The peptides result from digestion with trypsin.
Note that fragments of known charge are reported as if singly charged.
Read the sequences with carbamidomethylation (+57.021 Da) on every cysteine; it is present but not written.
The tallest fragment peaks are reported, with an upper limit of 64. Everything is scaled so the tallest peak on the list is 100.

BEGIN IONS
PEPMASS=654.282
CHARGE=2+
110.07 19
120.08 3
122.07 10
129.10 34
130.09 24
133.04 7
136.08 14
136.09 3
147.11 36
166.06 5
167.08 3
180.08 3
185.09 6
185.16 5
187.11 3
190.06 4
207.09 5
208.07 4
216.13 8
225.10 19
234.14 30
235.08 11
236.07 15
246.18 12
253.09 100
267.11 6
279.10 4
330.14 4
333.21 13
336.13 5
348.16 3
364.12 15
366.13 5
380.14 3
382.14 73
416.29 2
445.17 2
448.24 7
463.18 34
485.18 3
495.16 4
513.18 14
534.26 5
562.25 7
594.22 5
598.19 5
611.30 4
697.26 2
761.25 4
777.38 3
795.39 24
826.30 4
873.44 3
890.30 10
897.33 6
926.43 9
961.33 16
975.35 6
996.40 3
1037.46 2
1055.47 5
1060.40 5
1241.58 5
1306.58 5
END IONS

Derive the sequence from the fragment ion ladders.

Converting the precursor at m/z 654.282 (2+) to neutral mass gives 1306.549 Da.

y series, reading in from the C-terminus, initial value water plus a proton (19.018):
y1 147.11: +128.09 = K
y2 234.14: +87.03 = S
y3 333.21: +99.07 = V
y4 448.24: +115.03 = D
y5 611.30: +163.06 = Y
y7 795.39: +184.09 = a gap consistent with P + S
y8 926.43: +131.04 = M
y9 1055.47: +129.04 = E
MH+ minus the last y ion: 252.09 = a gap consistent with D + H

b-ion series, N-terminus onward, starting at 1.007 (a proton):
b2 253.09: +252.08 = a gap consistent with D + H
b3 382.14: +129.05 = E
b4 513.18: +131.04 = M
b6 697.26: +184.08 = a gap consistent with P + S
b8 975.35: +278.09 = a gap consistent with D + Y, or F + M, or M + M(+15.99)
Gap between the last b ion and the whole peptide (MH+, less water): 314.20 = a gap of unknown composition

What the steps support is [252.08]EM[184.08]YDVSK; they leave the rest open.

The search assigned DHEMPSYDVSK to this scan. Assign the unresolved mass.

DH weighs 252.086, for the gap of 252.08.
PS weighs 184.085, for the gap of 184.08.
The peptide's calculated mass is 1306.550 Da.

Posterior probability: 99%
Peak assignments: 147.11 [y1+ +K], 234.14 [y2+ +S], 333.21 [y3+ +V], 448.24 [y4+ +D], 611.30 [y5+ +Y], 795.39 [y7+ +PS], 926.43 [y8+ +M], 1055.47 [y9+ +E], 253.09 [b2+ +DH], 382.14 [b3+ +E], 513.18 [b4+ +M], 697.26 [b6+ +PS], 975.35 [b8+ +YD], 129.10 [y1-H2O+], 130.09 [y1-NH3+], 216.13 [y2-H2O+], 777.38 [y7-H2O+], 1037.46 [y9-H2O+], 235.08 [b2-H2O+], 364.12 [b3-H2O+], 495.16 [b4-H2O+], 225.10 [a2+], 485.18 [a4+], 167.08 [int PS-H2O], 185.09 [int PS], 187.11 [int VS], 267.11 [int HE], 279.10 [int YD], 330.14 [int PSY-H2O], 348.16 [int PSY], 366.13 [int SYD], 445.17 [int EMPS], 463.18 [int PSYD], 562.25 [int PSYDV], 110.07 [immonium H], 136.08 [immonium Y]